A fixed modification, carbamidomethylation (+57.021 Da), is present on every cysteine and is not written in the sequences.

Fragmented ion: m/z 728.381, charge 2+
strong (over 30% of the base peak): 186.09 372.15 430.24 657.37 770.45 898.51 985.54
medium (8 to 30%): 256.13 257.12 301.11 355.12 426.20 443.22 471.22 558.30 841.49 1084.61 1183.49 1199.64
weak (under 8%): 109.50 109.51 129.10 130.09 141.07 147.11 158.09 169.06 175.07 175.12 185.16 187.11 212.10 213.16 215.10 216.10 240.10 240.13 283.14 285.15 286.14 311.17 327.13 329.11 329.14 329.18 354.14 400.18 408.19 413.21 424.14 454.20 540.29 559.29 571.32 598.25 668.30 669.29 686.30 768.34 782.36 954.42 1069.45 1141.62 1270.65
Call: ANADVSGAIVQPASR
Posterior probability: 98%
Mods: none
Chemical formula: C60H102N20O22
Explained intensity: 84%
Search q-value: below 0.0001
Protein match: Peptidase M15C domain-containing protein (TRIADDRAFT_64380, B3SC14)
Residues: 146-160
Residues whose order the peaks leave open: A1-N2, P12-S14
Ions assigned: 158.09 (a2), 169.06 (b2-NH3), 175.12 (y1), 185.16 (IV-CO internal), 186.09 (b2), 187.11 (VS internal), 213.16 (IV internal), 215.10 (DV internal), 216.10 (SGA internal), 240.10 (b3-NH3), 256.13 (PAS internal), 257.12 (b3), 286.14 (ADV internal), 301.11 (NAD internal), 329.18 (SGAI internal), 354.14 (b4-H2O), 355.12 (b4-NH3), 372.15 (b4), 413.21 (y4-NH3), 430.24 (y4), 443.22 (a5), 454.20 (b5-NH3), 471.22 (b5), 540.29 (y5-H2O), 558.30 (y5), 598.25 (b7-NH3), 657.37 (y6), 668.30 (b8-H2O), 669.29 (b8-NH3), 686.30 (b8), 770.45 (y7), 782.36 (b9-NH3), 841.49 (y8), 898.51 (y9), 985.54 (y10), 1084.61 (y11), 1199.64 (y12)

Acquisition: Material from Trichoplax sp. H2 was analysed. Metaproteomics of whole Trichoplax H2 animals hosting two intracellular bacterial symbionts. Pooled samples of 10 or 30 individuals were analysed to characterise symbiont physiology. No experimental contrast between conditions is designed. Sample conditions: material: whole animals. Digested with trypsin. Fragmentation was carried out by HCD, with Q Exactive as the instrument.